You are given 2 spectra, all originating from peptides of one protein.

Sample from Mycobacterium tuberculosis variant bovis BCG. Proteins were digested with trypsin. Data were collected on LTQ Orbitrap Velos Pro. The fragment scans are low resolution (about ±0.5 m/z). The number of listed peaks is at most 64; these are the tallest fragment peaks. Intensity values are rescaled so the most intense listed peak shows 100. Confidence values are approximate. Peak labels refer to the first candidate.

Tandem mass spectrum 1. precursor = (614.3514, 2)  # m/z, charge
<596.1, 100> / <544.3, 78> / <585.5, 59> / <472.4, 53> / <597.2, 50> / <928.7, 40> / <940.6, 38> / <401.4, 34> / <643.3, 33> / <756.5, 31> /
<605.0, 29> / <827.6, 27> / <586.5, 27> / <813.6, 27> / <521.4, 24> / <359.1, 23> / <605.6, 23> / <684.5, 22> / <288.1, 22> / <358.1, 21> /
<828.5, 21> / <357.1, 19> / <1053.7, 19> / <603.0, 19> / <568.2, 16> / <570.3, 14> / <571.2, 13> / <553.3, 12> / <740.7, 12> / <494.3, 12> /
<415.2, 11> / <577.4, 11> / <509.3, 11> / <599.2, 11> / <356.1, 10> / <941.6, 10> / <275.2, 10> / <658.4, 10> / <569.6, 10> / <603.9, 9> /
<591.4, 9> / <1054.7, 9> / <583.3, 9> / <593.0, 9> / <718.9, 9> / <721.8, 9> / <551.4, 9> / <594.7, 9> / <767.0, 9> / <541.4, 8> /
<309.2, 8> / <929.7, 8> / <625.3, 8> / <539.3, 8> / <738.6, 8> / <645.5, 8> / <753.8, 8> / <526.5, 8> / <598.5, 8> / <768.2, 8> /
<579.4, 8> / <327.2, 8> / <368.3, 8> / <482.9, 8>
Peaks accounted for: y2 +IR = 288.1, y3 +L = 401.4, y4 +A = 472.4, y5 +I = 585.5, y6 +V = 684.5, y7 +E = 813.6, y8 +D = 928.7, y9++ +L = 521.4, b4 = 415.2, b5 +E = 544.3, b6 +V = 643.3, b7 +I = 756.5, b8 +A = 827.6, b9 +L = 940.6, b10 +I = 1053.7, b5-H2O = 526.5, b6-H2O = 625.3, p-H2O++ = 605.6, y5 isotope = 586.5, y8 isotope = 929.7, b9 isotope = 941.6, b10 isotope = 1054.7
Rank 1: DALDEVIALIR
Conf.: 99%

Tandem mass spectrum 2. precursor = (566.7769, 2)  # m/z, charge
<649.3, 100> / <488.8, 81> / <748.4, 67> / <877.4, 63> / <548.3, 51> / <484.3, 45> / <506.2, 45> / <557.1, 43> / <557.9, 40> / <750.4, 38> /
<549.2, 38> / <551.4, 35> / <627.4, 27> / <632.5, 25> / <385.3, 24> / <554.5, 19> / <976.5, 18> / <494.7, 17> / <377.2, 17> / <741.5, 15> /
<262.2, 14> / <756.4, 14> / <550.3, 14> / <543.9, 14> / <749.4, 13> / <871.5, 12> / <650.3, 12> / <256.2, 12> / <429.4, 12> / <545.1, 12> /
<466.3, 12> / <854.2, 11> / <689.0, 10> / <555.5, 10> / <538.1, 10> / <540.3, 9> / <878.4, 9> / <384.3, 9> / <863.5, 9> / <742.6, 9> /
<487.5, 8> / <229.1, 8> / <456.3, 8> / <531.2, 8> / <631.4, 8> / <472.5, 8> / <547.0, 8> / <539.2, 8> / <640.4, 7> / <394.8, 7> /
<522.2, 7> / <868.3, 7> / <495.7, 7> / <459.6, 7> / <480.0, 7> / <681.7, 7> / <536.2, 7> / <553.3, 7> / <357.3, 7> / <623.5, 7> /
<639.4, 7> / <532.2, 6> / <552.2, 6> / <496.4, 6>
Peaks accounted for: y2 +SR = 262.2, y3 +D = 377.2, y4 +E = 506.2, y5 +E(+14.02) = 649.3, y6 +V = 748.4, y7 +E = 877.4, y8 +V = 976.5, y8++ = 488.8, b3 +GVV = 256.2, b4 +E = 385.3, b5 +V = 484.3, b6 +E(+14.02) = 627.4, b7 +E = 756.4, b8 +D = 871.5, b5-H2O = 466.3, a4 = 357.3, a5 = 456.3, y5 isotope = 650.3, y6 isotope = 749.4, y7 isotope = 878.4
Rank 1: GVVEVE(+14.02)EDSR
Conf.: 90%

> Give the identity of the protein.
DNA gyrase subunit A (gyrA, P9WG47).

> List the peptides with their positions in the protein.
GVVEVEEDSR (255-264), DALDEVIALIR (399-409).

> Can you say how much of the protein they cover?
21/838 residues (3%).